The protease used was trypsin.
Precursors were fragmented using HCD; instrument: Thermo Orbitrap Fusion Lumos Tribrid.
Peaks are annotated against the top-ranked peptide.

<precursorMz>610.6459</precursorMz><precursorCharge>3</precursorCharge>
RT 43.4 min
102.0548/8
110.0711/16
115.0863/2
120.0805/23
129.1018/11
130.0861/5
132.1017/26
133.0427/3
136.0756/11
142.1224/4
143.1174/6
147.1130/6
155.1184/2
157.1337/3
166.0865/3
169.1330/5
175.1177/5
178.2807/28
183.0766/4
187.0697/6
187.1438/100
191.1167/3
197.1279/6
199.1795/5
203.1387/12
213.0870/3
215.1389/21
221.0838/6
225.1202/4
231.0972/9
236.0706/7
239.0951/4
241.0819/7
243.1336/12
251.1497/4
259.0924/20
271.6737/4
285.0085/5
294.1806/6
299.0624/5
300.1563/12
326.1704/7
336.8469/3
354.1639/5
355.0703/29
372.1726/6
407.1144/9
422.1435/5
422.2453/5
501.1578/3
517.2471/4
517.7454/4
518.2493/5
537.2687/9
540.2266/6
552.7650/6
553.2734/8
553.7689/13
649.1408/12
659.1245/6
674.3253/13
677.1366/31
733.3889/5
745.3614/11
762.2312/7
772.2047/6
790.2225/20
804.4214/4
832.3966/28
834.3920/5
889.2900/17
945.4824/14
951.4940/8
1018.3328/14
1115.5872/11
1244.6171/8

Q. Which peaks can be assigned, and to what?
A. 147.11 (y1+) | 294.18 (y2+) | 422.25 (y3+) | 537.27 (y4+) | 674.33 (y5+) | 745.36 (y6+) | 832.40 (y7+) | 945.48 (y8+) | 1115.59 (y10+) | 1244.62 (y11+) | 215.14 (b2+) | 129.10 (y1-H2O+) | 130.09 (y1-NH3+) | 197.13 (b2-H2O+) | 326.17 (b3-H2O+) | 187.14 (a2+) | 300.16 (int(IEG)) | 102.05 (immonium E) | 110.07 (immonium H) | 120.08 (immonium F)

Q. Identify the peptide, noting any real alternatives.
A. TIEEIEGLISAHDQFK
Confidence in the match: 99%
Other candidates: -

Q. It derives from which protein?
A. Alpha-actinin-4 (ACTN4, O43707), residues 559 to 574.

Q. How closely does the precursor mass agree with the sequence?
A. The error is -2.6 ppm, given a calculated m/z of 610.6475.

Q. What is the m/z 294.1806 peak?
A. The annotation at m/z 294.1806 is y2+, which stands for the last 2 residues (FK), charge 1+.

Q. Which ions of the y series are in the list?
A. y1, y2, y3, y4, y5, y6, y7, y8, y10 and y11.